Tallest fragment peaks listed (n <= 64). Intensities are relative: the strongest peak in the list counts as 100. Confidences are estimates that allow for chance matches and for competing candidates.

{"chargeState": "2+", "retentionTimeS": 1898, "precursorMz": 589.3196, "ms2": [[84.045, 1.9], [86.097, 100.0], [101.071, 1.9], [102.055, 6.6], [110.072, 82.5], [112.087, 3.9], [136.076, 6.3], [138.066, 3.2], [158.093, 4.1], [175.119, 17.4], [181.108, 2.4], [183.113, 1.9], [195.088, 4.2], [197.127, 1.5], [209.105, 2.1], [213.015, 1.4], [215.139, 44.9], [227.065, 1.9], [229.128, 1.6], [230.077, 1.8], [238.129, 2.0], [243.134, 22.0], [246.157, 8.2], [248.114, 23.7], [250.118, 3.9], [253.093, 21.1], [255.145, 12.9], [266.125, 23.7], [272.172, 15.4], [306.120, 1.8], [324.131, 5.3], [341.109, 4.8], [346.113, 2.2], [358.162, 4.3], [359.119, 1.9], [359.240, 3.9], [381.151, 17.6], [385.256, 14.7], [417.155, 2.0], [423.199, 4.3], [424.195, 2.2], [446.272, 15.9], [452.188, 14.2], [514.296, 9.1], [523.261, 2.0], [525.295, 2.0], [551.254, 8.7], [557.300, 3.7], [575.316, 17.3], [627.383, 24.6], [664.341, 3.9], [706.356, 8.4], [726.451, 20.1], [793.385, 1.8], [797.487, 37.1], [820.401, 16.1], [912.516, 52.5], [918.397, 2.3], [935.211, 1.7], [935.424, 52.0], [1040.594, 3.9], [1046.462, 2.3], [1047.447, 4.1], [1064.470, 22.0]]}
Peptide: GAHDAVIEIPR
Conf.: 99%
Could also be: nothing close
Modifications: none
Chemical formula: C51H84N16O16
Mass error: -0.4 ppm
Explained intensity: 66%
Precursor neutral mass: 1176.625 Da
Residues whose order the peaks leave open: G1-A2
Assignments: y1 (175.12), y2 (272.17), y3 (385.26), y4 (514.30), y5 (627.38), y6 (726.45), y7 (797.49), y8 (912.52), y9^2 (525.30), b3 (266.13), b4 (381.15), b5 (452.19), b6 (551.25), b7 (664.34), b8 (793.39), y1-NH3 (158.09), y2-NH3 (255.15), b3-H2O (248.11), a2 (101.07), a3 (238.13), a5 (424.20), a6 (523.26), internal AH-CO (181.11), internal AH (209.11), internal HD (253.09), internal AHD (324.13), internal HDAV (423.20), immonium E-H2O (84.05), immonium L/I (86.10), immonium E (102.06), immonium H (110.07), immonium R-NH3 (112.09)
Apparently also in the isolation window: IEDNMESIAR, 2+, precursor 589.28. Ions: b2 (243.13), y2 (246.16), b3 (358.16), y3 (359.24), y4 (446.27), y5 (575.32), y6 (706.36), y7 (820.40), y8 (935.42), y9 (1064.47)

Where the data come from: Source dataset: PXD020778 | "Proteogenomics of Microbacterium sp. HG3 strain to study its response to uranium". Sample origin: Microbacterium sp. The sample: strain: HG3. The enzyme used for digestion was trypsin. Acquisition was done on Q Exactive HF.